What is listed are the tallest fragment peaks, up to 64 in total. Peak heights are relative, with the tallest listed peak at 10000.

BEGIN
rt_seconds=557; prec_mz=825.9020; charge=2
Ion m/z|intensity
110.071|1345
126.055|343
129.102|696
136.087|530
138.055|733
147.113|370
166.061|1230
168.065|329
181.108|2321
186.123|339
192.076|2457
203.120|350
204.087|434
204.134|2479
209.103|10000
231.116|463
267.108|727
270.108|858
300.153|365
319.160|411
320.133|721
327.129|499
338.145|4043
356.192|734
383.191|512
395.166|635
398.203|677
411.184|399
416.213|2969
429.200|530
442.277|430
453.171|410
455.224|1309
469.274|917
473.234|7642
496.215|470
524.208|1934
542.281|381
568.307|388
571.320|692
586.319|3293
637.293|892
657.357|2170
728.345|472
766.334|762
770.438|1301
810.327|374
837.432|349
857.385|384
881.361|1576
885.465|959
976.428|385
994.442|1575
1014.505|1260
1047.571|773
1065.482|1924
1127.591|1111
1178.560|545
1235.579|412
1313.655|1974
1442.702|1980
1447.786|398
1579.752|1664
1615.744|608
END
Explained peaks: {"y1": 147.11, "y2": 204.13, "y3": 319.16, "y4": 416.21, "y5": 473.23, "y6": 586.32, "y7": 657.36, "y8": 770.44, "y9": 885.47, "y10": 1014.51, "y11": 1127.59, "y13": 1313.66, "y14": 1442.70, "y15": 1579.75, "b2": 209.10, "b3": 338.15, "b4": 395.17, "b5": 524.21, "b6": 637.29, "b7": 766.33, "b8": 881.36, "b9": 994.44, "b10": 1065.48, "b11": 1178.56, "b12": 1235.58, "y1-H2O": 129.10, "y2-H2O": 186.12, "y4-H2O": 398.20, "y5-H2O": 455.22, "y6-H2O": 568.31, "b3-H2O": 320.13, "b9-H2O": 976.43, "a2": 181.11, "a5": 496.22, "int(HE)": 267.11, "int(GPD)": 270.11, "int(GEI)": 300.15, "int(GPDG)": 327.13, "int(LGPD)": 383.19, "int(EGEI)": 429.20, "int(HEGE)": 453.17, "immonium H": 110.07}
Putative IDs:
- AHEGEIEDLALGPDGK: 0.99
Modified residues: none; Precursor mass error: -0.1 ppm; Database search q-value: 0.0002; Observed mass: 1649.789 Da; Stretches of unproven order: none

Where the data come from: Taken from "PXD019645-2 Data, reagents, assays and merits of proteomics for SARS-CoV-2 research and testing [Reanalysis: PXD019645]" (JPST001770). Digestion protease: trypsin. The peptides were measured on Orbitrap Fusion Lumos.